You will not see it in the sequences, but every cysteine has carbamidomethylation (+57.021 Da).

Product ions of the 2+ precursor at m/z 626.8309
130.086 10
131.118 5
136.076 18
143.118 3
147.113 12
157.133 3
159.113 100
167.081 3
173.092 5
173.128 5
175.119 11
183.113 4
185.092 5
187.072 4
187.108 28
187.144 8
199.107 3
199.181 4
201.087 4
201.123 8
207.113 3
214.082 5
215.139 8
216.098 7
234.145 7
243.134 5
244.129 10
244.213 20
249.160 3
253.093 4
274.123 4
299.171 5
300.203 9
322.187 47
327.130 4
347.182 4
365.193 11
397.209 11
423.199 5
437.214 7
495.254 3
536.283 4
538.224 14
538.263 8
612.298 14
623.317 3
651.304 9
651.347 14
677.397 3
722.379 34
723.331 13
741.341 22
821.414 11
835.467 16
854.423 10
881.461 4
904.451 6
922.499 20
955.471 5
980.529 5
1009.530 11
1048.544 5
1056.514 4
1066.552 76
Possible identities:
  SVGSSLALTDFR: high
Mods: none; Molecular formula: C54H89N15O19; Theoretical neutral mass: 1251.6459 Da; Precursor mass error: +1.1 ppm; Bond coverage: 10 of 11; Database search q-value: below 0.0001; Source protein: Diacylglycerol kinase (EHI_153440, C4LSD5); Observed mass: 1251.647 Da
Assigned peaks: 159.11 is a2, 1066.55 is y10, 322.19 is y2, 722.38 is y6, 187.11 is b2, 922.50 is y8, 835.47 is y7, 651.35 is y5, 1009.53 is y9, 175.12 is y1, 244.13 is b3, 215.14 is internal LT, 538.26 is y4, 201.12 is internal SL, 187.14 is internal LT-CO, 437.21 is y3, 173.13 is internal SL-CO, 1048.54 is y10-H2O, 183.11 is internal SL-H2O
Probably mixed in: DAVHDIAVTTLESQYSK [z=3] - 147.11 is y1, 187.07 is b2, 234.15 is y2, 397.21 is y3, 423.20 is b4, 538.22 is b5, 612.30 is y5, 741.34 is y6, 821.41 is b8, 854.42 is y7, 955.47 is y8, 1056.51 is y9

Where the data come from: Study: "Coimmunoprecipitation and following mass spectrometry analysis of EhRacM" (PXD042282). Biological source: Entamoeba histolytica HM-1:IMSS. The sample: strain: HM-1:IMSS; material: trophozoites; genotype: HA-EhRacM overexpression; treatment: DSP crosslinking; medium: BIS medium; extract: anti-HA co-immunoprecipitation eluate. Cleaved with trypsin. Instrument used: Orbitrap Fusion Lumos.